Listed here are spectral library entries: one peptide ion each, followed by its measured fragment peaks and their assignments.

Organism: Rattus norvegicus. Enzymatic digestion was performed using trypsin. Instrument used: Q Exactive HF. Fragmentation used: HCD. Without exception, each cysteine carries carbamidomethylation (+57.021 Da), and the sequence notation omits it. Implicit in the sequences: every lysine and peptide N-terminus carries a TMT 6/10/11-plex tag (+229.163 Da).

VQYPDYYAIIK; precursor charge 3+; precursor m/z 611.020
101.07, 10 immonium Q
120.08, 77
136.08, 89 immonium Y
200.10, 4
210.03, 4
213.09, 7
216.63, 18
216.65, 6
219.15, 4
230.17, 24 whole tag
233.13, 28
261.12, 16
276.13, 7
322.18, 6
329.24, 4 b(1)
334.18, 5
344.16, 22
362.17, 17
376.28, 100 y(1)
430.29, 5
448.23, 9
457.30, 8 b(2)
489.36, 39 y(2)
490.37, 8
491.25, 5
491.30, 17
499.34, 5
500.27, 6
504.34, 4
506.32, 4
507.32, 43
539.34, 34
542.19, 7
561.33, 7
568.28, 5
575.37, 5
589.34, 5
590.37, 16
602.45, 14
603.45, 5
620.36, 16 b(3)
638.36, 34
673.24, 15
673.48, 13 y(4)
686.41, 22
715.45, 6
727.46, 11
737.44, 11
738.43, 6
739.41, 41
748.38, 7
797.45, 7
814.47, 5
832.44, 30 b(5)
853.33, 8
862.41, 7
871.34, 19
895.45, 8
902.47, 12
966.49, 6
995.50, 27 b(6)
1018.41, 5
1229.60, 4 b(8)
1230.59, 5
Estimated probability: 99%

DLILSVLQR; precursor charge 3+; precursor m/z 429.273
110.07, 1
120.08, 2
149.05, 9
159.11, 4 int. SV-CO
167.06, 20
168.06, 2
173.13, 1
175.12, 6 y(1)
183.11, 1
187.11, 1 int. SV
225.04, 4
230.17, 2 whole tag
242.15, 1 int. LQ
248.18, 1
286.15, 4 y(2)-NH3
303.18, 6 y(2)
304.29, 2
324.99, 1
341.02, 12
343.00, 2
345.20, 9 b(1)
359.03, 100
359.22, 1
361.03, 3
376.28, 3
399.23, 1 y(3)-NH3
413.08, 1
416.26, 15 y(3)
457.29, 2
458.21, 1
458.28, 26 b(2)
515.33, 6 y(4)
543.37, 3 a(3)
570.37, 1
571.37, 26 b(3)
602.36, 21 y(5)
684.45, 5 b(4)
697.44, 2 y(6)-H2O
715.45, 6 y(6)
753.48, 4 b(5)-H2O
771.49, 3 b(5)
Estimated probability: 99%

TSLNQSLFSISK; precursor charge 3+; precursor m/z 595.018
101.07, 10 immonium Q
102.06, 7
110.07, 7
120.08, 61 immonium F
136.08, 11
159.09, 35
173.13, 12 int. SL-CO
198.09, 10
201.12, 8 int. SL
216.62, 14
230.17, 47 whole tag
235.11, 6 int. FS
248.18, 8
298.18, 5
323.19, 6
331.71, 7
343.26, 14
376.28, 79 y(1)
387.22, 11
390.71, 6
413.22, 18
418.25, 11 b(2)
421.73, 37
430.74, 10
433.30, 8
442.32, 17
463.31, 100 y(2)
477.33, 7
489.36, 12
503.26, 5
505.32, 7
531.34, 24 b(3)
562.34, 14
568.41, 5
576.39, 28 y(3)
577.39, 6
596.67, 17
606.36, 6
616.35, 17
645.38, 24 b(4)
663.43, 48 y(4)
677.37, 11
686.36, 6
690.45, 6
699.50, 5
763.42, 16
764.40, 20
773.44, 14 b(5)
810.49, 31 y(5)
812.94, 6
813.45, 9
814.44, 11
814.93, 5
815.43, 8
834.46, 19
842.46, 29 b(6)-H2O
846.49, 7
860.47, 31 b(6)
872.53, 7
873.03, 13
973.56, 15 b(7)
976.52, 9
1033.54, 8
1189.64, 7 b(9)-H2O
Estimated probability: 99%